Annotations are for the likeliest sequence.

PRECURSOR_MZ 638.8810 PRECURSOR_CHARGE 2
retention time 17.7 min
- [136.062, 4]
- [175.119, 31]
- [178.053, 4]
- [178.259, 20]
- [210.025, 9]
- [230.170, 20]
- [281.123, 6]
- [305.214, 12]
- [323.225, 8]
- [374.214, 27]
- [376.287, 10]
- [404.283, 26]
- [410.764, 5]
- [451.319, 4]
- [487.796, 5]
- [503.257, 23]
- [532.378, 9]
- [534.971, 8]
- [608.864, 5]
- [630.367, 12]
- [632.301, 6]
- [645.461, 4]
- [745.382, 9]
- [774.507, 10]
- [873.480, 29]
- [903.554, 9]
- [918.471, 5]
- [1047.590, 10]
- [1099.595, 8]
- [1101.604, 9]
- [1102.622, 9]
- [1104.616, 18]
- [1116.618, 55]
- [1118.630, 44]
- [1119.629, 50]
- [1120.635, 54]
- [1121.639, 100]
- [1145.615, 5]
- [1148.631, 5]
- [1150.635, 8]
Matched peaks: y1 +R 175.12; y3 +AQ 374.21; y4 +E 503.26; y5 +E 632.30; y6 +L 745.38; b2 +VK[+304.2071] 532.38; b3 +L 645.46; b4 +E 774.51; b5 +E 903.55; b6++ +A 487.80; parent-NH3++ 630.37; whole tag 305.21
Suggested sequence: VK[+304.2071]LEEAQR
Confidence in the match: confident
Formula: C49[13C]7H98N14[15N]2O17
Bond coverage: 6 of 7
Protein: Myosin-6 (Myh6, Q02566)
Position in protein: 1263-1270
Organism: Mus musculus
Observed mass: 1275.747 Da
Stretches of unproven order: V1-K2

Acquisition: Species of origin: Mus musculus. Experimental condition: material: heart. Proteolysis: trypsin. Mass spectrometer: Orbitrap Fusion Lumos. Fragmentation method: HCD.